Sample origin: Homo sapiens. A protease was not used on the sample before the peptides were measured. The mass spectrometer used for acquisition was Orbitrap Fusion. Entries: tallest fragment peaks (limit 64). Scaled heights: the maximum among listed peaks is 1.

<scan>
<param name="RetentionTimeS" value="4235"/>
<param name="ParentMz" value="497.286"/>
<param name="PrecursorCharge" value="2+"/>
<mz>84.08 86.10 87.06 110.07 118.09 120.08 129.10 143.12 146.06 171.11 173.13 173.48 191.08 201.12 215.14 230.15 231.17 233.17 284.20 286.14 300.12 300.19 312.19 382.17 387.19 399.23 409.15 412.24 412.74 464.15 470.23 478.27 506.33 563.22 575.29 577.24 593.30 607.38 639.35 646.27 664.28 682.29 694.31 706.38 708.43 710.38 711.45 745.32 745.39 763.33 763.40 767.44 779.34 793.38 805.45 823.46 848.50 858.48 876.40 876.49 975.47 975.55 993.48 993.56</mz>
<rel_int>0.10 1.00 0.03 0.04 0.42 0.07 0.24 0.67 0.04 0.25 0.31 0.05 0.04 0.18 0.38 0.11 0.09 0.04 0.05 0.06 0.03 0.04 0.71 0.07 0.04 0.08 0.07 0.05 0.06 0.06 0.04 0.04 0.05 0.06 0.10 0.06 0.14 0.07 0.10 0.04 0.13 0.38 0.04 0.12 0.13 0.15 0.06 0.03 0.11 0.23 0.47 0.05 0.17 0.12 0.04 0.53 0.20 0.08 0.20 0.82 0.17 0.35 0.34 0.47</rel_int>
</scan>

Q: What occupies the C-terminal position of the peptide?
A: Valine, V.

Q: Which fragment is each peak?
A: 118.09 = y1 +V; 231.17 = y2 +I; 506.33 = y4 +KF; 607.38 = y5 +T; 708.43 = y6 +T; 823.46 = y7 +D; 171.11 = b2 +GL; 286.14 = b3 +D; 387.19 = b4 +T; 763.40 = b7 +TKF; 876.49 = b8 +I; 805.45 = y7-H2O; 470.23 = b5-H2O; 745.39 = b7-H2O; 858.48 = b8-H2O; 143.12 = a2; 993.56 = precursor; 230.15 = internal TK; 478.27 = internal TTKF; 84.08 = K-NH3 immonium; 86.10 = L/I immonium; 120.08 = F immonium

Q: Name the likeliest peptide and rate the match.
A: GLDTTKFIV
Reliability: secure

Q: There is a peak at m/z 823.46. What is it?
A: The annotation at m/z 823.46 is y7, which stands for the last 7 residues (DTTKFIV), charge 1+.

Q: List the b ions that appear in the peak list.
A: b2, b3, b4, b7 and b8.

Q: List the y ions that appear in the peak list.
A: y1, y2, y4, y5, y6 and y7.

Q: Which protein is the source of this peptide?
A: Hydroxyacyl-coenzyme A dehydrogenase, mitochondrial (HADH, Q16836), residues 266 to 274.